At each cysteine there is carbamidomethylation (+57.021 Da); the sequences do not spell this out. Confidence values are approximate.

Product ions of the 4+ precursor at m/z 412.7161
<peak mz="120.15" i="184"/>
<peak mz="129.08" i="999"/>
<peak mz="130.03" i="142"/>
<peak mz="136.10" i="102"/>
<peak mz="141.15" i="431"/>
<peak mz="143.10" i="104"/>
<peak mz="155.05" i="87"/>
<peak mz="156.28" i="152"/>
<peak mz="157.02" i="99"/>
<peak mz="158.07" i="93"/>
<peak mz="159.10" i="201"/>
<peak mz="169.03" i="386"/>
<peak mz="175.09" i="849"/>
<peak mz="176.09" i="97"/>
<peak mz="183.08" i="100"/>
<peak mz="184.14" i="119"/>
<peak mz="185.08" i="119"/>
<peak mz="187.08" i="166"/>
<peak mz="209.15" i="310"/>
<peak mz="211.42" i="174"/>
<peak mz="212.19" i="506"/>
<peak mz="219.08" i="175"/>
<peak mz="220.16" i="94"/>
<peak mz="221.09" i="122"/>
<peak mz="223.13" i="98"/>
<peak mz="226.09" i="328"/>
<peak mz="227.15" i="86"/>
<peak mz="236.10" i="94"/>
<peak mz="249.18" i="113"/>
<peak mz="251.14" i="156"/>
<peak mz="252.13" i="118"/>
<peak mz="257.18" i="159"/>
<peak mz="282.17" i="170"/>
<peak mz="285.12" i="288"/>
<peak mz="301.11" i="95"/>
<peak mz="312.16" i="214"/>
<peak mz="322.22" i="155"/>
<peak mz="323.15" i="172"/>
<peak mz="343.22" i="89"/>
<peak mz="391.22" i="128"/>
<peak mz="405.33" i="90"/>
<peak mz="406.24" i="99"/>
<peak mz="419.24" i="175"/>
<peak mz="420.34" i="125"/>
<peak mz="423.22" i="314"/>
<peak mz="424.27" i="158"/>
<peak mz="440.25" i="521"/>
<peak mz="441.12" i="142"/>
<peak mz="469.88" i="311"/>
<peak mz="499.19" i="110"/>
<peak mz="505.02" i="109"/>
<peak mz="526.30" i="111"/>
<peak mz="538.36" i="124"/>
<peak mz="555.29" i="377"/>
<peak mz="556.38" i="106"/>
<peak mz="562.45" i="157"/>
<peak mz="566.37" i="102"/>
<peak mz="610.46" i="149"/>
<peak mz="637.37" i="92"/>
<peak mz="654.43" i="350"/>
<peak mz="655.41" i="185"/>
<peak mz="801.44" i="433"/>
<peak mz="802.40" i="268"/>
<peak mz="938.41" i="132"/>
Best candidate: ADNKPALHFVDQHR
Confidence: 99%
PTMs: none
Precursor error: +4.6 ppm
Bonds covered: 10 of 13
Peak identities:
- 120.15: imm F
- 159.10: a2
- 169.03: b2-18
- 175.09: y1
- 187.08: b2
- 301.11: b3
- 312.16: y2
- 423.22: y3-17
- 440.25: y3
- 441.12: y3 M+1
- 469.88: y7(2+)
- 526.30: b5 or y8(2+)
- 555.29: y4
- 556.38: y4 M+1
- 610.46: y10(2+)
- 654.43: y5
- 655.41: y5 M+1
- 801.44: y6
- 802.40: y6 M+1
- 938.41: y7

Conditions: The sample material stems from Sus scrofa domesticus. Sample details: strain: Yorkshire; material: seminal plasma extracellular vesicles; extract: ultracentrifugation-isolated vesicles, urea lysis, FASP trypsin digest. The enzyme used for digestion was trypsin. Instrument: Orbitrap Fusion, HCD. Low-resolution MS/MS; allow 0.5 m/z on fragment masses.